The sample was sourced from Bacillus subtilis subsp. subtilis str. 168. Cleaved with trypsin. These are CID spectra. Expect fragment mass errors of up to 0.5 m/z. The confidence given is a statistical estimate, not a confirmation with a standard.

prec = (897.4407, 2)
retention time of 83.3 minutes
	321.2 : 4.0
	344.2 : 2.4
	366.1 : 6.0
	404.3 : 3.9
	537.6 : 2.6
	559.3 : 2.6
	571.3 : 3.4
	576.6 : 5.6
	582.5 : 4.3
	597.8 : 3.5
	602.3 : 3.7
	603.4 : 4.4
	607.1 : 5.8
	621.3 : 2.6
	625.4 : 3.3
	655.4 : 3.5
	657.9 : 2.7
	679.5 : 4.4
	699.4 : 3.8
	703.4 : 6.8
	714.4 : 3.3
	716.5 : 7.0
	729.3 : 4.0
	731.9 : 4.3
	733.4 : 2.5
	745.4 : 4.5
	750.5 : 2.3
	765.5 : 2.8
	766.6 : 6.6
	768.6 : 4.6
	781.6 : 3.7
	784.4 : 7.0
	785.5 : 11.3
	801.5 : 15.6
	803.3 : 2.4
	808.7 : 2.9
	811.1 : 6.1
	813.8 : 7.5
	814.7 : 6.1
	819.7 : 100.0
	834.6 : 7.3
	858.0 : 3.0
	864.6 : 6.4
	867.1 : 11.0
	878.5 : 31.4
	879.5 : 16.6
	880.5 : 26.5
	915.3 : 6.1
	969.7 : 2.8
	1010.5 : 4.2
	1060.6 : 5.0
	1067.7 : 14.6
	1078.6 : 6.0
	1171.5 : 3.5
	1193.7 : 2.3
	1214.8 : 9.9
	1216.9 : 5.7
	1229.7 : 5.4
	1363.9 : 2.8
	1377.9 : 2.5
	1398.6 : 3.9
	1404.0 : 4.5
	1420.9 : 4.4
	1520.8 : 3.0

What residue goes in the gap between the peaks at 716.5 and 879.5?
For a gap of 163.0, the match is tyrosine (Y), with residue mass 163.1.

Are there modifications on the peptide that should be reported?
Nope.

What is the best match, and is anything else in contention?
GVPYYFSTYNEVVQK
Confidence: 99%

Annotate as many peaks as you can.
716.5 y6 | 819.7 y13²⁺ | 879.5 y7 | 1060.6 b9-H2O | 1067.7 y9 | 1078.6 b9 | 1214.8 y10 | 1377.9 y11